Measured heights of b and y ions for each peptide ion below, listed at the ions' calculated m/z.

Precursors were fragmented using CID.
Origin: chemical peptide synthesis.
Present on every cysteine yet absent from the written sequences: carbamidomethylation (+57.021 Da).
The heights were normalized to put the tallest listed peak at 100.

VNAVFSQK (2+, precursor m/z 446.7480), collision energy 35
147.113 4 y1
214.119 44 b2
275.171 1 y2
285.156 32 b3
340.192 6 y6^2
362.203 78 y3
384.224 19 b4
397.214 5 y7^2
509.272 79 y4
531.293 6 b5
608.340 38 y5
679.377 100 y6
746.383 2 b7
793.420 15 y7

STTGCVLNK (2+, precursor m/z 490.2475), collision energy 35
147.113 2 y1
189.087 15 b2
261.156 15 y2
347.156 2 b4
374.240 8 y3
396.208 36 y7^2
446.731 5 y8^2
473.308 100 y4
507.187 2 b5
606.255 4 b6
633.339 8 y5
690.360 25 y6
719.339 8 b7
791.408 59 y7
833.382 6 b8

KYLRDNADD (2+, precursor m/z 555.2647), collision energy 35
249.072 4 y2
292.166 2 b2
320.109 1 y3
395.714 2 b6^2
405.250 2 b3
431.233 9 b7^2
434.152 5 y4
488.746 100 b8^2
491.217 2 y8^2
561.351 2 b4
676.378 17 b5
705.280 6 y6
790.421 3 b6
818.364 23 y7
861.458 4 b7
976.485 2 b8
981.427 46 y8

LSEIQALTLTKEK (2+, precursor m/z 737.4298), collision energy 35
276.155 8 y2
330.166 22 b3
404.250 10 y3
443.250 12 b4
452.279 3 y8^2
505.298 25 y4
516.308 5 y9^2
571.309 8 b5
572.850 24 y10^2
599.856 1 b11^2
618.382 21 y5
637.372 31 y11^2
642.346 15 b6
664.377 5 b12^2
680.888 36 y12^2
719.430 100 y6
755.430 6 b7
832.514 53 y7
856.477 5 b8
903.551 91 y8
969.562 5 b9
1031.609 88 y9
1070.609 4 b10
1144.694 20 y10
1198.704 2 b11
1273.736 8 y11
1327.747 19 b12
1360.768 1 y12

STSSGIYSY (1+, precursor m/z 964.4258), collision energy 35
420.173 5 b5
432.177 19 y3
533.257 72 b6
545.261 7 y4
602.282 23 y5
689.314 35 y6
696.320 86 b7
776.346 60 y7
783.352 100 b8

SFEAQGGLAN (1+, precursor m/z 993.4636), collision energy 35
364.150 2 b3
374.203 2 y4
435.187 4 b4
559.283 9 y6
563.246 9 b5
620.267 4 b6
630.321 6 y7
677.289 8 b7
759.363 5 y8
790.373 63 b8
861.410 100 b9
906.432 3 y9

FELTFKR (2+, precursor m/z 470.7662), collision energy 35
175.119 8 y1
276.169 4 y4^2
277.118 56 b2
303.214 5 y2
332.711 47 y5^2
390.202 7 b3
397.232 14 y6^2
450.282 22 y3
491.250 3 b4
551.330 53 y4
638.318 1 b5
664.414 100 y5
793.457 7 y6

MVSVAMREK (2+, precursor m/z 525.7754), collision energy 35
231.116 24 b2
276.155 2 y2
318.148 13 b3
367.205 2 y6^2
410.721 66 y7^2
417.217 2 b4
432.257 9 y3
452.723 1 b8^2
460.255 24 y8^2
488.254 4 b5
563.297 23 y4
634.334 58 y5
733.403 19 y6
775.395 5 b7
820.435 100 y7
904.438 12 b8
919.503 6 y8

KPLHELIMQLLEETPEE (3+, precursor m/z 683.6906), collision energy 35
374.156 20 y3
416.258 2 b7^2
475.203 3 y4
481.778 1 b8^2
545.807 4 b9^2
602.350 6 b10^2
604.246 1 y5
658.892 16 b11^2
723.413 6 b12^2
733.289 3 y6
787.934 8 b13^2
838.458 100 b14^2
846.373 2 y7
886.984 4 b15^2
951.506 58 b16^2
959.457 2 y8
960.985 1 y16^2